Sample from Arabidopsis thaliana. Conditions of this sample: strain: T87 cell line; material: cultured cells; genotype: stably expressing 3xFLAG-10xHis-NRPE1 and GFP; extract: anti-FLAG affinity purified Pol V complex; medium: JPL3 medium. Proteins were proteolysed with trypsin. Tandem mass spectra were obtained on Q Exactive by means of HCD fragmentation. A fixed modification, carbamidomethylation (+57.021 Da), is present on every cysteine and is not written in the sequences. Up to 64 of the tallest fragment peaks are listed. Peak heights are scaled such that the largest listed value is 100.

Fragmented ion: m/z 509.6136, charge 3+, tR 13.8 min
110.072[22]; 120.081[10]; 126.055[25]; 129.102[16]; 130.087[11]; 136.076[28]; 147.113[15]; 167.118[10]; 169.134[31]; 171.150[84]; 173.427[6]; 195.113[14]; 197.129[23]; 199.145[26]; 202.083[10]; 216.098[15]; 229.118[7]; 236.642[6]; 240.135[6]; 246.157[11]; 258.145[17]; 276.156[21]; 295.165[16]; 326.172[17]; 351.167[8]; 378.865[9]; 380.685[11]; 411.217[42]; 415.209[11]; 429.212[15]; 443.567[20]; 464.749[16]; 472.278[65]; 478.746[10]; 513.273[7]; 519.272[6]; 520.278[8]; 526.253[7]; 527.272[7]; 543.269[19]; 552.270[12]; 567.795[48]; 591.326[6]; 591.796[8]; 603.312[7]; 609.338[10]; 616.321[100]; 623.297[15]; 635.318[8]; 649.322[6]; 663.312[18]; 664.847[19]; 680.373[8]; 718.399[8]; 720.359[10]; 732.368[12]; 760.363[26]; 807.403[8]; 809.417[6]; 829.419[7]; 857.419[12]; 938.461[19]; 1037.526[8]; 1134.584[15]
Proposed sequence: VVPPPVEEAHPVEK (confident)
Mods: none
Calculated monoisotopic mass: 1525.8140 Da
Backbone bonds with an ion: 11 of 13
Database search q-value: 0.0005
Specificity: one end was not made by the enzyme
Peak labels:
- 110.072: Imm-H
- 129.102: y1-H2O
- 130.087: y1-NH3
- 147.113: y1
- 167.118: PP-CO internal
- 169.134: VP-CO internal
- 171.150: a2
- 195.113: PP internal
- 197.129: VP internal
- 199.145: b2
- 229.118: VE internal
- 236.642: y4++
- 258.145: y2-H2O
- 276.156: y2
- 326.172: PVE internal
- 411.217: y11+++
- 443.567: y12+++
- 472.278: y4
- 519.272: y9++
- 520.278: PPPVE internal
- 526.253: PVEEA internal
- 552.270: PPVEE internal
- 567.795: y10++
- 591.326: y5-H2O
- 609.338: y5
- 616.321: y11++
- 649.322: PPPVEE internal
- 663.312: PVEEAH internal
- 664.847: y12++
- 680.373: y6
- 809.417: y7
- 938.461: y8
- 1037.526: y9
- 1134.584: y10